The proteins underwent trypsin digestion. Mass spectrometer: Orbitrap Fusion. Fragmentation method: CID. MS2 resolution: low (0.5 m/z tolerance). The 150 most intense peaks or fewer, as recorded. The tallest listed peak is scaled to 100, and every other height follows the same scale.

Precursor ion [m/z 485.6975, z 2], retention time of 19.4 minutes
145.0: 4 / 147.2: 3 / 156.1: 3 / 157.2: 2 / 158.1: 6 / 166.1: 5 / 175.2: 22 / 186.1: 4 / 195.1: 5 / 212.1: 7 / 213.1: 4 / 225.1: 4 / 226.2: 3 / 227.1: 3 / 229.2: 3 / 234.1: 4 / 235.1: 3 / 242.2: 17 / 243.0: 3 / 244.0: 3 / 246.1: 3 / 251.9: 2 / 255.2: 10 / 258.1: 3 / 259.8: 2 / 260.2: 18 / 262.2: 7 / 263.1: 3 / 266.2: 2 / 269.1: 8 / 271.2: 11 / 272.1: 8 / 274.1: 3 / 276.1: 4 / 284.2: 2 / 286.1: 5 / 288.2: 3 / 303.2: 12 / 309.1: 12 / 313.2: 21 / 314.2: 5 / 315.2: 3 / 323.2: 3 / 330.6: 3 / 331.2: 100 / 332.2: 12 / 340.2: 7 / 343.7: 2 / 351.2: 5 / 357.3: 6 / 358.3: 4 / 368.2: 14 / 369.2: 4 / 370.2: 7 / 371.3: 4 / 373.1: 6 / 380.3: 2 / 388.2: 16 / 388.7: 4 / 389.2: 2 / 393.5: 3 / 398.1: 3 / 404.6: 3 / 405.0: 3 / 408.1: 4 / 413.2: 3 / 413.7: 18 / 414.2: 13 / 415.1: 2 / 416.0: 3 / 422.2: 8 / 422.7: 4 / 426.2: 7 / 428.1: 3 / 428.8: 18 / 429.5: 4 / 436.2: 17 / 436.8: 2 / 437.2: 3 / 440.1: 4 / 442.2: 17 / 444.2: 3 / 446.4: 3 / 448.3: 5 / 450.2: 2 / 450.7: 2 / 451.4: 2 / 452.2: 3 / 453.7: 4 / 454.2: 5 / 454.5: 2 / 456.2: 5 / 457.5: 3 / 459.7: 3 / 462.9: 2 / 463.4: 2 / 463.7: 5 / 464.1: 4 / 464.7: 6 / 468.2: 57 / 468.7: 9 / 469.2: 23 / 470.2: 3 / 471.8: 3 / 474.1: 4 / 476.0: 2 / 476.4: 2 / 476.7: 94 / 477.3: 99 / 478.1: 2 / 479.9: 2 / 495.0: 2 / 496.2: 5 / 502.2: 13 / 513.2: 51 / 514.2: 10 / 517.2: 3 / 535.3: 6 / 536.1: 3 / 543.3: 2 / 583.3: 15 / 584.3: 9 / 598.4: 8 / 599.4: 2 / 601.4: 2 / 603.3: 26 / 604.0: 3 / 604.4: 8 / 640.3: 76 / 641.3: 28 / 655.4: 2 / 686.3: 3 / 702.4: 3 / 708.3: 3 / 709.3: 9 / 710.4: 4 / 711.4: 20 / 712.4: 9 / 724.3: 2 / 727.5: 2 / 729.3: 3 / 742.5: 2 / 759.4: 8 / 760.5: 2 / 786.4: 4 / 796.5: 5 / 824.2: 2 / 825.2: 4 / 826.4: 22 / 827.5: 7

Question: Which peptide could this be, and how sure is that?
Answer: GSDAGFC[+57.0215]EK (99%)

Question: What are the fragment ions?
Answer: b4 at 331.2, precursor-H2O++ at 476.7, y5 at 640.3, y5 isotope at 641.3, y7 at 826.4, b4-H2O at 313.2, y6 at 711.4, b3 at 260.2, y7++ at 413.7, y3 at 436.2, b3-H2O at 242.2, b5 at 388.2, y4 at 583.3, a4 at 303.2, y6 isotope at 712.4, y7 isotope at 827.5, b5-H2O at 370.2, b6 at 535.3, y2 at 276.1, y1 at 147.2, b6 isotope at 536.1